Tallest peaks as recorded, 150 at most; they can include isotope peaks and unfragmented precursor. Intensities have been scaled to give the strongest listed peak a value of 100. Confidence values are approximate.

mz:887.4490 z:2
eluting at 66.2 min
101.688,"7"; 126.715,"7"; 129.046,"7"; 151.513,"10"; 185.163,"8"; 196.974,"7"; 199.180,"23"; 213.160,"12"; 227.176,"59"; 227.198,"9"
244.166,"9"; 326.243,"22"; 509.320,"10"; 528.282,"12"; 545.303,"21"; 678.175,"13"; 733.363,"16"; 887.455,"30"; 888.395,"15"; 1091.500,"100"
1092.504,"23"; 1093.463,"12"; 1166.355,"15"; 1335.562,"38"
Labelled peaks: 185.16 is LV-CO internal, 199.18 is a2, 213.16 is LV internal, 227.18 is b2, 326.24 is b3, 528.28 is y5-NH3, 545.30 is y5, 733.36 is y7, 1091.50 is y10, 1092.50 is y10 13C, 1335.56 is y12
Likeliest peptide: ILVLDEPTC[+57.0215]GMPATTR
Probability correct: 90%
Chemical formula: C75H128N20O25S2
Calculated monoisotopic mass: 1772.8801 Da
Error: +1.9 ppm
Intensity explained: 69%
Bonds covered: 6 of 15
Observed mass: 1772.883 Da
Residues the ladder does not order: D5-E6, P7-C9, G10-M11, P12-R16

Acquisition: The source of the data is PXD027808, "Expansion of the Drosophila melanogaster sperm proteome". Species of origin: Drosophila melanogaster. Recorded for this sample: strain: w1118; material: sperm from seminal vesicles; time: 7 days old; medium: cornmeal medium. The peptides result from digestion with trypsin. MS/MS acquired on Q Exactive.